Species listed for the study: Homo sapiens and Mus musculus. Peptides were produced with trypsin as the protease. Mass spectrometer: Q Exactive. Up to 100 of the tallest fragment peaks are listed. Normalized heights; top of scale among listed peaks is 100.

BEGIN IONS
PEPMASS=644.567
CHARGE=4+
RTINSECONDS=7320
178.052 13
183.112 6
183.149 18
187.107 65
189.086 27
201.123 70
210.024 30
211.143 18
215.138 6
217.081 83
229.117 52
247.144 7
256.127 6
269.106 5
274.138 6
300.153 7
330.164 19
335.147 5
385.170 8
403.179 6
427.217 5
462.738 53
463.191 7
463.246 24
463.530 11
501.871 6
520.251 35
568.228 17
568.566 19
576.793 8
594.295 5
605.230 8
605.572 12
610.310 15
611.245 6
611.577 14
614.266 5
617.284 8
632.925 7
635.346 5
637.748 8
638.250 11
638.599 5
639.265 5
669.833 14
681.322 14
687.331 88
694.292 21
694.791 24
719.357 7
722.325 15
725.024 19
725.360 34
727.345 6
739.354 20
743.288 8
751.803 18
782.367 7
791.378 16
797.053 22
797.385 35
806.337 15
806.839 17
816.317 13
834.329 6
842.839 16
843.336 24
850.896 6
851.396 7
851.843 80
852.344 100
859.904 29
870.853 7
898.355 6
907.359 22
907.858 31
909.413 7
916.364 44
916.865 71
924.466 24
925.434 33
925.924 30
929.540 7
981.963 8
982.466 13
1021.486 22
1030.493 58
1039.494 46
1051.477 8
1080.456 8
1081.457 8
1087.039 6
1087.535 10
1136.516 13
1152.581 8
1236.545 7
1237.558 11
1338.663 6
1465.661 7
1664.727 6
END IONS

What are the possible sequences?
1) SVSELPIMHQDWLN(deam)GKEFKC(cam)R (99%)

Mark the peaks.
y16^3+ at 687.33 | b2 at 187.11 | y16^2+ at 1030.49 | y7^2+ at 462.74 | y8 at 1039.49 | y19^3+ isotope at 797.39 | y8^2+ at 520.25 | y17^3+ isotope at 725.36 | y13^2+ at 859.90 | y3 at 463.25 | y7 at 924.47 | y8-H2O at 1021.49 | y19^3+ at 797.05 | y5 at 739.35 | y17^3+ at 725.02 | int(SEL) at 330.16 | y12^2+ at 791.38 | y4 at 610.31 | y5-NH3 at 722.33 | y10^2+ at 669.83 | y15^2+ isotope at 982.47 | y17^2+ isotope at 1087.54 | y9 at 1152.58 | y9^2+ at 576.79 | y15^2+ at 981.96 | b4-H2O at 385.17 | y14^3+ at 617.28 | y12-H2O^2+ at 782.37 | y13-NH3^2+ at 851.40 | b4 at 403.18 | y11^2+ at 727.35 | y10 at 1338.66 | y17^2+ at 1087.04 | b3-H2O at 256.13 | b3 at 274.14 | y13-H2O^2+ at 850.90 | y2 at 335.15 | int(SELP) at 427.22

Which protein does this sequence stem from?
Ig gamma-1 chain C region, membrane-bound form (Ighg1, P01869, Mus musculus), residues 179 to 199 (other genes whose proteins hold it: 4).